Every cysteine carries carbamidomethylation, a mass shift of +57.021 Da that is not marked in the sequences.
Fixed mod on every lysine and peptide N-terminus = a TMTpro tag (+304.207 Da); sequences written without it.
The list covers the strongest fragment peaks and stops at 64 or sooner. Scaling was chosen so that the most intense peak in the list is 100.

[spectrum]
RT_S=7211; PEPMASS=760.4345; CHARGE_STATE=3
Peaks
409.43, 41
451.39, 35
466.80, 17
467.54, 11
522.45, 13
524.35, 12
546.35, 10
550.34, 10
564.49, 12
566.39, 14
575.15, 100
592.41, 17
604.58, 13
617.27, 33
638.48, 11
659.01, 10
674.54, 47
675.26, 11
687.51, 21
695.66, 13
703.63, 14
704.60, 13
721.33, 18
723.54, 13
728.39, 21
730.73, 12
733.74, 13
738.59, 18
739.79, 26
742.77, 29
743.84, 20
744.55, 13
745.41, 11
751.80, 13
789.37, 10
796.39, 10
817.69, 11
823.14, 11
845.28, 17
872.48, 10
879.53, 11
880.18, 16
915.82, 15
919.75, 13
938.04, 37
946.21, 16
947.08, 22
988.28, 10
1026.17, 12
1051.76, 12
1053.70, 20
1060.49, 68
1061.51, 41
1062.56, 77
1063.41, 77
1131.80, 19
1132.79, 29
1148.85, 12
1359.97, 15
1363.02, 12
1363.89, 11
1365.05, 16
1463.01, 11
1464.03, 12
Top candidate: TWPTIIDTDDLPRK
Match confidence: very high, 99%
Modifications: only the fixed ones
Bonds covered: 7 of 13
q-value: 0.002
Protein: Disco-interacting protein 2 homolog B (DIP2B, Q9P265)
Location: 1126-1139
Observed mass: 2278.282 Da
What each peak is: 409.43 (y4^2), 451.39 (y1), 466.80 (y5^2), 524.35 (y6^2), 564.49 (a2), 575.15 (y7^2), 592.41 (b2), 617.27 (b8^2), 674.54 (b9^2), 687.51 (y3-NH3), 796.39 (y11^2), 817.69 (y4), 1131.80 (b7), 1148.85 (y7)

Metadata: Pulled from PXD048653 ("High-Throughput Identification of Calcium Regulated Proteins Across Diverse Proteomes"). The analysed material came from Homo sapiens. The sample: strain: HEK293T; material: cell lysate, soluble fraction after heating; treatment: thermal gradient 42-62 °C (PISA). The protease here was trypsin. Acquisition details: instrument Orbitrap Eclipse, fragmentation CID. Expect fragment mass errors of up to 0.5 m/z.